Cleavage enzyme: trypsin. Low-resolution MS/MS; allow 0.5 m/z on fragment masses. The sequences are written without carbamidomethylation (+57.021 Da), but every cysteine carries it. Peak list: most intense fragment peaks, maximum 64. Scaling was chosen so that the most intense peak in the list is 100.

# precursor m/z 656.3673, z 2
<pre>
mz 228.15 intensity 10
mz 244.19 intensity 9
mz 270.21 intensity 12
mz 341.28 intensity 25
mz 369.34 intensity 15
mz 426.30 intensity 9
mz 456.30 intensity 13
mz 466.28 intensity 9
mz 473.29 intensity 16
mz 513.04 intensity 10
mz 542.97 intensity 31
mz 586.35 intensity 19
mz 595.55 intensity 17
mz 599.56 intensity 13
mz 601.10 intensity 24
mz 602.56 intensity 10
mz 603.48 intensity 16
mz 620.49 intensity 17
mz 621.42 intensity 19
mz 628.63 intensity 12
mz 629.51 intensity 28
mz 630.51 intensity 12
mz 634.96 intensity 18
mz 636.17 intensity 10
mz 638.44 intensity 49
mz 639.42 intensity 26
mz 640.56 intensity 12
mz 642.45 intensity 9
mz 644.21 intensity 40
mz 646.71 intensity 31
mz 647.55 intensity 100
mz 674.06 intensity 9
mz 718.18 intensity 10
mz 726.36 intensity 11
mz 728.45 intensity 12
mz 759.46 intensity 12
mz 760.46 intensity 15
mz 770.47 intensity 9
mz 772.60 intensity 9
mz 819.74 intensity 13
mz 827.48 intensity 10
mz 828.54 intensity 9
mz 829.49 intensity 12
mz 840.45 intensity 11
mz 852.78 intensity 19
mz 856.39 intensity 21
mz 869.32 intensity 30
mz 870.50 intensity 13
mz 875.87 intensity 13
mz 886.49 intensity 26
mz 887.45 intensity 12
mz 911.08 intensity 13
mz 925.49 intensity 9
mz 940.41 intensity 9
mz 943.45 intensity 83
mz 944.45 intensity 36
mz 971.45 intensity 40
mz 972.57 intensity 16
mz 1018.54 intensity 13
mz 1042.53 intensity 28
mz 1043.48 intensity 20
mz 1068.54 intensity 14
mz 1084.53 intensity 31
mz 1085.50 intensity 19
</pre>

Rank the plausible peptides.
LGVVGGTVYFTAK
Conf.: confident
Competing matches: none in contention

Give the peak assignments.
270.21 = b3 | 341.28 = a4 | 369.34 = b4 | 426.30 = b5 | 466.28 = y4 | 629.51 = y5 | 630.51 = y5 iso1 | 647.55 = p-H2O 2+ | 728.45 = y6 | 829.49 = y7 | 886.49 = y8 | 887.45 = y8 iso1 | 925.49 = y9-H2O | 943.45 = y9 | 944.45 = y9 iso1 | 1042.53 = y10 | 1043.48 = y10 iso1

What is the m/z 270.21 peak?
Peak at m/z 270.21, assigned b3: the first 3 residues (LGV), charge 1+.